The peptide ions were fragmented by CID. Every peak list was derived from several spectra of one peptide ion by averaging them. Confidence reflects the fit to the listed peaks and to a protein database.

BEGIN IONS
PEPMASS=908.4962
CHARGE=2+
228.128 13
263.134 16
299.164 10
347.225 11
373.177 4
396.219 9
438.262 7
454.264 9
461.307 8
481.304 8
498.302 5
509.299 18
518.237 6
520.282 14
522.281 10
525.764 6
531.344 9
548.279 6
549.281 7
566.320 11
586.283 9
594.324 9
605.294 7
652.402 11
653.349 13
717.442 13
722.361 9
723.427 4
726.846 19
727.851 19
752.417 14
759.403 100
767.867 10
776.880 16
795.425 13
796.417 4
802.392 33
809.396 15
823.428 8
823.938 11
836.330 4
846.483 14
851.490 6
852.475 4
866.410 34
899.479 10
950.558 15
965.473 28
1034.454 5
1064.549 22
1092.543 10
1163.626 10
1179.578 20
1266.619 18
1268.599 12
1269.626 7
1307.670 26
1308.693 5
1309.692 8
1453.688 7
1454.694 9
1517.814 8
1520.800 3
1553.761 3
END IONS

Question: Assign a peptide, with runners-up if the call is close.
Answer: GLGAPIGSVVVGSEAFIDK (firm)

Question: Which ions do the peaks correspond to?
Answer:
522.281 y4
722.361 y6
809.396 y7
866.410 y8
965.473 y9
1064.549 y10
1163.626 y11
1307.670 y13
1517.814 y15
759.403 y15²⁺
823.428 y17²⁺
228.128 b3
299.164 b4
396.219 b5
509.299 b6
566.320 b7
653.349 b8
752.417 b9
851.490 b10
950.558 b11
481.304 a6
899.479 precursor-H2O²⁺
454.264 int(PIGSV)
823.938 y17²⁺ isotope
1308.693 y13 isotope
1309.692 y13 2nd isotope